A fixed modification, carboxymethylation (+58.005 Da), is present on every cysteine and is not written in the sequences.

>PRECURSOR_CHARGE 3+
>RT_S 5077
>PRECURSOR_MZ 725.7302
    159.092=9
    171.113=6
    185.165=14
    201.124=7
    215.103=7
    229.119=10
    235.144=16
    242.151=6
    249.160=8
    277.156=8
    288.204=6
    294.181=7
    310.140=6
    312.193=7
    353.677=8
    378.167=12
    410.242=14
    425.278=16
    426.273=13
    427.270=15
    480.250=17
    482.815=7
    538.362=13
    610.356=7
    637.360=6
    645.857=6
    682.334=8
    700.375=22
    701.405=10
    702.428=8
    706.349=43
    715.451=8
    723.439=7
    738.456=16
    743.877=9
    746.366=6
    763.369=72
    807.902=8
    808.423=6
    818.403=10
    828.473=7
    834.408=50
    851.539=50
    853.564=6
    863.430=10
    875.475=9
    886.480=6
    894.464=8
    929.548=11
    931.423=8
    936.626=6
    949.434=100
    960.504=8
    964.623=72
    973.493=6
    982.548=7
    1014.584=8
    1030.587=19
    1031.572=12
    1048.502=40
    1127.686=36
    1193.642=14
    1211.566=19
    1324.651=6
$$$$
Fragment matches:
  480.250 y4
  706.349 y6
  353.677 y6^2+
  763.369 y7
  834.408 y8
  949.434 y9
  1048.502 y10
  1211.566 y11
  1324.651 y12
  427.270 b4
  738.456 b7
  851.539 b8
  426.273 b8^2+
  964.623 b9
  482.815 b9^2+
  1127.686 b10
  931.423 y9-18
  410.242 b4-17
  936.626 a9
  171.113 IG internal
  215.103 VD internal
  249.160 LY-28 internal
  277.156 LY internal
  294.181 PTL-18 internal
  312.193 PTL internal
  378.167 YVD internal
  425.278 PTLL internal
  538.362 PTLLL internal
Assignment: KIGQPTLLLYVDAGPETMTK
Est. probability: 0.99
Close rivals: -
PTMs: none | Theoretical neutral mass: 2174.1657 Da | Share of listed intensity explained: 68% | Observed mass: 2174.169 Da

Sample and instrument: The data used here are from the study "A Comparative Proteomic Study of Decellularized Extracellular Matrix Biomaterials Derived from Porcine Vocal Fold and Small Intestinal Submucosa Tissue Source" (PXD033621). Sample source (organism): Sus scrofa. Recorded for this sample: material: vocal fold; treatment: decellularized. The protein sample was treated with trypsin for digestion. The data come from Orbitrap Fusion.